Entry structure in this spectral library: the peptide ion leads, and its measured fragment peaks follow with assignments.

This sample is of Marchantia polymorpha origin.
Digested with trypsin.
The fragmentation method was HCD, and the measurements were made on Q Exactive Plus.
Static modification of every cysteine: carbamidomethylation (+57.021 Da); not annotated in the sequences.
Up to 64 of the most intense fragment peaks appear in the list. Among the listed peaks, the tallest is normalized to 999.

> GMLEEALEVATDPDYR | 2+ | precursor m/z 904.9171
113.071 (34),
120.081 (56),
129.102 (53),
136.076 (40) immonium Y,
147.113 (46),
159.092 (50),
161.075 (50) a2,
171.113 (46) VA internal,
175.119 (109) y1,
186.124 (36),
187.071 (33),
189.069 (140) b2,
215.140 (35) LE-CO internal,
243.134 (180) LE internal,
257.132 (37),
259.093 (46) EE internal,
295.141 (30),
300.154 (59) EVA internal,
302.153 (152) b3,
318.113 (43),
330.128 (71) EEA internal,
338.182 (602) y2,
371.139 (31),
372.176 (76) LEE internal,
373.191 (36),
403.201 (41) a4,
413.241 (32) ALEV internal,
425.202 (33),
431.195 (84) b4,
443.213 (64) LEEA internal,
481.231 (31),
482.225 (41),
484.230 (49),
502.235 (44),
533.235 (43),
550.261 (999) y4,
555.278 (46),
560.234 (60) b5,
586.255 (32),
603.278 (36) a6,
613.267 (48) b6-H2O,
615.316 (33),
631.274 (173) b6,
665.288 (140) y5,
699.343 (31),
716.365 (28) a7,
726.356 (44),
744.355 (106) b7,
760.319 (43),
766.334 (274) y6,
837.372 (644) y7,
859.391 (34),
873.391 (173),
936.441 (537) y8,
972.470 (69) b9,
1047.484 (54),
1065.482 (555) y9,
1066.472 (90),
1168.590 (48),
1178.568 (331) y10,
1189.644 (35),
1249.604 (284) y11,
1378.651 (174) y12,
1507.700 (74) y13
ID confidence: 90%

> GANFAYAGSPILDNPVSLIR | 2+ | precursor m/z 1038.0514
120.081 (63) immonium F,
129.065 (40) b2,
136.075 (59) immonium Y,
137.415 (53),
153.421 (36),
155.081 (40),
175.118 (143) y1,
219.112 (33) FA internal,
234.123 (41) NF-CO internal,
235.107 (45) AY internal,
243.108 (192) b3,
262.118 (73) NF internal,
269.123 (42),
271.106 (50),
287.135 (34),
288.202 (149) y2,
314.144 (37),
333.154 (117) ANF internal,
359.169 (54),
362.181 (102) a4,
373.149 (52) b4-NH3,
382.174 (47) FAY internal,
388.194 (34),
390.177 (160) b4,
401.285 (38) y3,
416.192 (192),
432.188 (35),
433.220 (66) a5,
444.185 (164) b5-NH3,
461.214 (213) b5,
477.207 (33),
487.227 (33),
488.316 (85) y4,
503.224 (34),
579.253 (126),
596.275 (49),
607.249 (136) b6-NH3,
618.864 (48) y11++,
624.274 (105) b6,
650.287 (73),
678.286 (108) b7-NH3,
684.436 (165) y6,
695.311 (101) b7,
752.326 (43) b8,
798.481 (299) y7,
799.474 (59),
804.322 (39),
821.349 (79) b9-H2O,
822.341 (63) b9-NH3,
839.360 (66) b9,
913.506 (132) y8,
914.489 (41),
931.960 (47),
1025.547 (38),
1026.588 (157) y9,
1029.026 (33),
1236.728 (999) y11,
1323.762 (221) y12,
1380.782 (682) y13,
1382.765 (41),
1451.817 (486) y14,
1614.880 (293) y15,
1685.916 (142) y16,
1686.888 (69)
ID confidence: 99%

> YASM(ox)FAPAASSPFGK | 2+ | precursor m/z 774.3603
101.071 (175),
102.055 (109),
105.066 (63),
110.071 (136),
120.080 (432) immonium F,
129.102 (364) y1-H2O,
130.086 (101) y1-NH3,
136.076 (406) immonium Y,
138.055 (71),
147.112 (149) y1,
171.076 (62),
175.119 (259),
187.143 (64),
197.129 (56),
199.180 (363),
200.139 (76),
201.123 (61),
204.135 (101) y2,
207.112 (160) a2,
210.024 (66),
215.137 (92),
216.097 (73),
226.118 (61),
227.175 (113),
228.132 (82),
233.163 (213),
235.074 (181),
235.107 (107) b2,
240.133 (60) APA internal,
244.166 (56),
257.124 (71),
261.159 (97),
283.143 (167),
304.129 (88) b3-H2O,
366.146 (59) M(ox)FA internal,
382.141 (137) SM(ox)F internal,
448.253 (181) y4,
451.165 (61) b4-H2O,
453.178 (111) ASM(ox)F internal,
524.217 (58),
535.285 (80) y5,
543.331 (55),
607.313 (89),
623.284 (62),
648.312 (73) y13-H2O++,
678.357 (81),
693.347 (85) y7,
728.402 (207),
752.332 (64),
780.342 (75),
781.406 (54),
792.396 (321),
861.444 (999) y9,
905.480 (87),
932.486 (237) y10,
933.473 (100),
938.424 (83),
1038.482 (56),
1038.999 (91),
1079.533 (200) y11,
1091.504 (70),
1286.562 (143),
1540.202 (56),
1580.746 (64)
ID confidence: 99%

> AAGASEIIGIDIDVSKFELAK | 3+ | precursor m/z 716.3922
101.071 (94) AG-CO internal,
115.086 (763) a2,
120.081 (130) immonium F,
129.065 (118) AG internal,
129.102 (153) y1-H2O,
130.086 (110) y1-NH3,
143.081 (735) b2,
143.117 (128) IG-CO internal,
147.112 (276) y1,
155.081 (107),
169.097 (113),
171.112 (109) IG internal,
185.164 (256),
199.180 (143) II-CO internal,
200.102 (999) b3,
201.122 (85) y2-NH3,
213.159 (178),
215.137 (105),
216.097 (116) GAS internal,
217.081 (301) SE internal,
218.149 (169) y2,
226.117 (128),
227.174 (89) II internal,
243.146 (366) a4,
269.123 (130),
271.139 (297) b4,
284.196 (110) IIG internal,
286.139 (138) GID internal,
327.129 (176),
330.165 (371) SEI internal,
331.231 (106) y3,
345.139 (182) GASE internal,
398.162 (131),
399.223 (168) IGID internal,
430.228 (96) DVSK internal,
440.212 (112),
458.224 (153),
469.204 (92) b6-H2O,
487.211 (95) b6,
500.272 (102),
575.327 (138) y10++,
600.294 (95) b7,
607.343 (135) y5,
632.839 (214) y11++,
689.383 (157) y12++,
774.434 (965) y14++,
822.470 (276) y7,
830.976 (327) y15++,
875.448 (80),
890.499 (88),
895.498 (174) y16++,
921.536 (183) y8,
939.011 (287) y17++,
961.530 (92),
988.527 (159),
1003.047 (226) y19++,
1036.563 (383) y9,
1106.523 (99),
1149.645 (187) y10,
1219.644 (163),
1264.673 (525) y11,
1377.755 (89) y12,
1434.777 (491) y13,
1547.852 (178) y14
ID confidence: 99%

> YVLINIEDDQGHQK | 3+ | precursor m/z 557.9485
102.055 (65) immonium E,
110.071 (62) immonium H,
119.049 (31),
120.081 (149),
129.102 (143) y1-H2O,
130.086 (41) y1-NH3,
136.075 (999) immonium Y,
143.118 (26),
147.112 (94) y1,
171.112 (29),
171.149 (155),
173.128 (27),
175.118 (58),
183.112 (37),
185.164 (41) VL-CO internal,
190.122 (27),
199.144 (76),
199.180 (306) LI-CO internal,
200.138 (202) IN-CO internal,
201.122 (39),
211.107 (29),
211.143 (27),
213.159 (50) VL internal,
227.174 (122) LI internal,
228.133 (174) IN internal,
235.143 (862) a2,
258.144 (37) y2-NH3,
263.138 (282) b2,
266.114 (29),
275.170 (44) y2,
341.217 (173) LIN internal,
357.174 (27) NIE internal,
376.220 (67) b3,
412.228 (36) y3,
449.270 (26),
469.252 (55) y4,
486.240 (36),
490.263 (32),
501.247 (60),
507.811 (30),
535.246 (49) y9++,
580.281 (37) y5-NH3,
583.757 (38) y10-NH3++,
592.268 (154) y10++,
597.309 (76) y5,
648.806 (44) y11++,
672.367 (34),
686.360 (30),
695.365 (40),
705.348 (54) y12++,
712.333 (61) y6,
774.379 (29),
786.504 (32),
787.431 (33),
810.310 (30),
827.360 (160) y7,
915.548 (92),
938.391 (57) y8-H2O,
939.379 (33) y8-NH3,
956.402 (278) y8,
1069.490 (118) y9,
1070.479 (34),
1166.506 (47) y10-NH3,
1183.533 (181) y10
ID confidence: 99%

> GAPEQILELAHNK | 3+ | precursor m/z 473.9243
100.076 (303),
101.071 (670) a2,
102.055 (438) immonium E,
110.071 (495) immonium H,
115.086 (119),
120.081 (999),
129.065 (439) b2,
129.102 (745) y1-H2O,
130.064 (142),
130.086 (266) y1-NH3,
136.075 (585),
143.118 (167),
147.112 (451) y1,
157.133 (113),
159.091 (138),
173.127 (237),
175.118 (490),
183.112 (202),
185.165 (135),
187.143 (212),
197.127 (140),
199.107 (274),
199.180 (210),
201.123 (279),
215.138 (470),
227.101 (267),
228.132 (169),
233.164 (320),
240.098 (116),
243.133 (176),
244.130 (138) y2-NH3,
247.110 (171),
248.159 (177),
261.156 (235) y2,
291.671 (120) y5++,
355.160 (762) b4,
398.214 (356) y3,
411.223 (137),
431.237 (592) y11+++,
435.192 (206),
440.251 (167),
443.704 (272),
468.244 (718) parent-NH3+++,
488.259 (260),
530.315 (122),
530.822 (211),
548.354 (128),
553.329 (155),
580.322 (157),
581.331 (158) PEQIL internal,
582.334 (431) y5,
588.332 (276),
644.345 (114),
646.351 (139) y11++,
652.857 (232),
653.359 (424),
678.373 (115),
683.910 (112),
693.361 (176) y6-H2O,
710.366 (256) PEQILE internal,
711.373 (427) y6,
824.455 (216) y7,
937.535 (118) y8,
967.876 (139)
ID confidence: 99%